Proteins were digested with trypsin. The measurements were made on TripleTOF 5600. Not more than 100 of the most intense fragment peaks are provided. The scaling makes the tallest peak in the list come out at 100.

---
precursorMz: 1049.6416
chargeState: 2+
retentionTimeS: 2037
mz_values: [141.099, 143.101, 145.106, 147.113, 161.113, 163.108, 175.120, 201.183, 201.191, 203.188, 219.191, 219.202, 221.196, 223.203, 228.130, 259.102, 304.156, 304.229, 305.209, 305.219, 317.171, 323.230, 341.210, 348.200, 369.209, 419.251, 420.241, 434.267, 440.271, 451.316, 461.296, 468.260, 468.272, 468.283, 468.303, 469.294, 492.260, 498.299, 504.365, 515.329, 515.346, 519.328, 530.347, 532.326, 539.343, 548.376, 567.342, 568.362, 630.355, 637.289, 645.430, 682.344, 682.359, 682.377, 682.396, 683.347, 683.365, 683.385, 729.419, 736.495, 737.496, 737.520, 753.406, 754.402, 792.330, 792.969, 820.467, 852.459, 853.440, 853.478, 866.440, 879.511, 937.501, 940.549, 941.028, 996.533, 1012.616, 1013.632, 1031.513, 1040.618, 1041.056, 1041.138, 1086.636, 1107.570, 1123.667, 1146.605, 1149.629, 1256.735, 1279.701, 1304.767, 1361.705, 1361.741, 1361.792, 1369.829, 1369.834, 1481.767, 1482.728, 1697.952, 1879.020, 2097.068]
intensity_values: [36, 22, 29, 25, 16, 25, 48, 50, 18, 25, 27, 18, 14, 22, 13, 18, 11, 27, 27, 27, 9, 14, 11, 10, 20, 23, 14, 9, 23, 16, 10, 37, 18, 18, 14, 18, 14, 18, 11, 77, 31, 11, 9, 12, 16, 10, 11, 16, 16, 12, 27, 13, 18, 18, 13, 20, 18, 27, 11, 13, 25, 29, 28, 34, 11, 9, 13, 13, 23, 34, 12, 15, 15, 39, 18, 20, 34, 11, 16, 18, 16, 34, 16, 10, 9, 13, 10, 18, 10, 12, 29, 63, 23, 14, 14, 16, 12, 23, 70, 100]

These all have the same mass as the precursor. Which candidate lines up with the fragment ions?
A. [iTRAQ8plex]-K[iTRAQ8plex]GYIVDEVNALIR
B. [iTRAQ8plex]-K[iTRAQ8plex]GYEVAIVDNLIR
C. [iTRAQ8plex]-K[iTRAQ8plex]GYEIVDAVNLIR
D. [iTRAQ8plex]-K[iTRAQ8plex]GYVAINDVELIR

The answer is [iTRAQ8plex]-K[iTRAQ8plex]GYEVAIVDNLIR, option B. Ion types: b and y; matched: 4 for A, 11 for B, 7 for C and 4 for D.

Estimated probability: 0.99
Ions assigned: y1 +R 175.12 | y4 +NLI 515.33 | y5 +D 630.36 | y6 +V 729.42 | y9 +VAI 1012.62 | y12 +GYE 1361.74 | b1 +[iTRAQ8plex]-K[iTRAQ8plex] 737.52 | b4 +GYE 1086.64 | b6 +VA 1256.74 | b7 +I 1369.83 | b10 +VDN 1697.95 | y4-17 498.30 | p-18^2 1040.62